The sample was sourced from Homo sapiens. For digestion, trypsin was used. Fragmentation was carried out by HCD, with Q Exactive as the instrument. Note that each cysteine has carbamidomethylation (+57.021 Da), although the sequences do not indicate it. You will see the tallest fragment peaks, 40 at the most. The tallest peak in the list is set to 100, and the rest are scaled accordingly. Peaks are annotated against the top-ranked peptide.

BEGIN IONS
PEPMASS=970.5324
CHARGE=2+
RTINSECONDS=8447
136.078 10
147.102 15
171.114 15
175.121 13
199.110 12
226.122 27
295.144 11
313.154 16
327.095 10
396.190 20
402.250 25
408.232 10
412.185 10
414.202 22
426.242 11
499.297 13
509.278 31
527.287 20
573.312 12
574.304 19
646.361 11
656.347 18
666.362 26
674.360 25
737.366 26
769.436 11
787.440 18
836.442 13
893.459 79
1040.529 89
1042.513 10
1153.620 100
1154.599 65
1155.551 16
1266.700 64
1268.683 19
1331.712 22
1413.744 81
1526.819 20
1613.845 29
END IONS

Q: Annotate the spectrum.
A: imm Y 136.078 | a2+ 171.114 | y1+ 175.121 | b2+ 199.110 | int(PQ) 226.122 | int(PQS-H2O) 295.144 | int(PQS) 313.154 | b4-H2O+ 396.190 | y3+ 402.250 | b4+ 414.202 | int(PQSL) 426.242 | a5+ 499.297 | b5-H2O+ 509.278 | b5+ 527.287 | int(PQSLF) 573.312 | y5+ 574.304 | a6+ 646.361 | b6-H2O+ 656.347 | b6+ 674.360 | y6+ 737.366 | b7-H2O+ 769.436 | b7+ 787.440 | y7+ 836.442 | y8+ 893.459 | y9+ 1040.529 | y10+ 1153.620 | y11+ 1266.700

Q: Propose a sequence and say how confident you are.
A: TPQSLFILFGVYGDVQR
Estimated confidence: 99%

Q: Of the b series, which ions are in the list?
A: b2, b4, b5, b6 and b7.

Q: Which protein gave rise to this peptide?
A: Polypyrimidine tract-binding protein 1 (PTBP1, P26599), residues 376 to 392.

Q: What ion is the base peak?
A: m/z 1153.620 = y10+; the last 10 residues (LFGVYGDVQR), charge 1+.